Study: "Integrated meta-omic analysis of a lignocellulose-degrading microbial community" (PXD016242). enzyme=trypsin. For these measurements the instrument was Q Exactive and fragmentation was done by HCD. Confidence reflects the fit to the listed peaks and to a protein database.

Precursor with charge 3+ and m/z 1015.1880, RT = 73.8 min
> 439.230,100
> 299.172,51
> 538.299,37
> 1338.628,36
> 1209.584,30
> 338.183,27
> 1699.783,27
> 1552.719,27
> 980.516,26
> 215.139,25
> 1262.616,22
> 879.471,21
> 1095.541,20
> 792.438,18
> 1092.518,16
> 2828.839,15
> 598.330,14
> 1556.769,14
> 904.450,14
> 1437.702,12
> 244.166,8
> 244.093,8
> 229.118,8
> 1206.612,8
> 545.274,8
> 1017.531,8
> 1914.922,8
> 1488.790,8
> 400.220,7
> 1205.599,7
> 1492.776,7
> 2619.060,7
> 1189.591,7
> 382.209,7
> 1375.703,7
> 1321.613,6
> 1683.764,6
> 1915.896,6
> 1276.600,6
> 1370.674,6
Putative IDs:
  NAITYNGGLLITLFDVENDTNNLVTYR: 0.99
Modified residues: none
Formula: C135H211N35O45
Calculated mass: 3042.5298 Da
Mass error: +4.1 ppm
Share of listed intensity explained: 73%
Bonds covered: 15 of 26
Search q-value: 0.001
Protein match: Copper amine oxidase-like domain-containing protein (Cthe_0402, A3DCG1)
Observed mass: 3042.542 Da
Residues whose order the peaks leave open: N1-I3, Y5-L9, I11-L13, N21-L23, Y26-R27
Peak identities: [(439.230, "y3"), (299.172, "b3"), (538.299, "y4"), (1338.628, "y11"), (1209.584, "y10"), (338.183, "y2"), (1699.783, "y14"), (1552.719, "y13"), (980.516, "y8"), (215.139, "IT internal"), (879.471, "y7"), (1095.541, "y9"), (904.450, "b9"), (1437.702, "y12"), (244.093, "EN internal"), (229.118, "VE internal"), (545.274, "b5-H2O"), (1017.531, "b10"), (400.220, "b4"), (382.209, "b4-H2O"), (1321.613, "y11-NH3")]